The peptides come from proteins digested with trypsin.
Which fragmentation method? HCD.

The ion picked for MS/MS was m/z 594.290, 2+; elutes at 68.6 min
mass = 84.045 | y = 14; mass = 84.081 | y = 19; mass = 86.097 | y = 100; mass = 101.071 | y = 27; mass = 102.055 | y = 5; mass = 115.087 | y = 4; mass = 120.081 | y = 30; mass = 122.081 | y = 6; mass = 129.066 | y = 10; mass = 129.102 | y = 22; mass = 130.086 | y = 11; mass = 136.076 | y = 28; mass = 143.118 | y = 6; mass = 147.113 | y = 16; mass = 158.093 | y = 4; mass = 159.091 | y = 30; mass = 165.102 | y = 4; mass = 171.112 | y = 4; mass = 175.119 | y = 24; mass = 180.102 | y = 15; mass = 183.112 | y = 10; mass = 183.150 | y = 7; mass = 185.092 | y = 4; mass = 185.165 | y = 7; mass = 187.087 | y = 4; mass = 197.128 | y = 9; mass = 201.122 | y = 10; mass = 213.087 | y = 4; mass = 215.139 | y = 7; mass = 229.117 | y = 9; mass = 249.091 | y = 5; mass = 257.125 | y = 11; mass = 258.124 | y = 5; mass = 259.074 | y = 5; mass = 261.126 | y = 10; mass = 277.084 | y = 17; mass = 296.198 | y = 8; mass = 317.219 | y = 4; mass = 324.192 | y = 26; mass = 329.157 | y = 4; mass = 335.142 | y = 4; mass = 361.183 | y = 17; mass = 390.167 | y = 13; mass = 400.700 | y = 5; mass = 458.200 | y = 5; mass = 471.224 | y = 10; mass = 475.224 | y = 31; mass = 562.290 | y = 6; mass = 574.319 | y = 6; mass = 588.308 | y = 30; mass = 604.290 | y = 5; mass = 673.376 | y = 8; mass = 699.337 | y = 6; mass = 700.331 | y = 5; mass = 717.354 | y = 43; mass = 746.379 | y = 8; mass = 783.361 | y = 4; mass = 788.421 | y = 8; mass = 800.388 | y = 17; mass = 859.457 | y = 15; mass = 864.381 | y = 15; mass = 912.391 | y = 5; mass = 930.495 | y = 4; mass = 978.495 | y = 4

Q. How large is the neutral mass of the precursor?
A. Taking the proton mass 1.00728 off the m/z and then multiplying by 2 gives 1186.565 Da.

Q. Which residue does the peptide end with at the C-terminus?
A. R, that is, arginine.

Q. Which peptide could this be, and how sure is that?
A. [Gln->pyro-Glu]-QVIM[Oxidation]ELNGER (almost certain)

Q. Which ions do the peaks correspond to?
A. imm L/I 86.097 | y6 717.354 | y4 475.224 | y5 588.308 | imm Q 101.071 | b3 324.192 | y1 175.119 | y7-CH4SO 800.388 | M[Oxidation]E internal 277.084 | y3 361.183 | y7 864.381 | a1 84.045 | IM[Oxidation]E internal 390.167 | b4 471.224 | a2 183.112 | IM[Oxidation] internal 261.126 | a3 296.198 | y6-H2O 699.337 | parent-CH4SO^2+ 562.290 | y4-NH3 458.200 | imm E 102.055 | y6-NH3 700.331 | M[Oxidation]E-CO internal 249.091 | M[Oxidation]E-H2O internal 259.074 | y1-NH3 158.093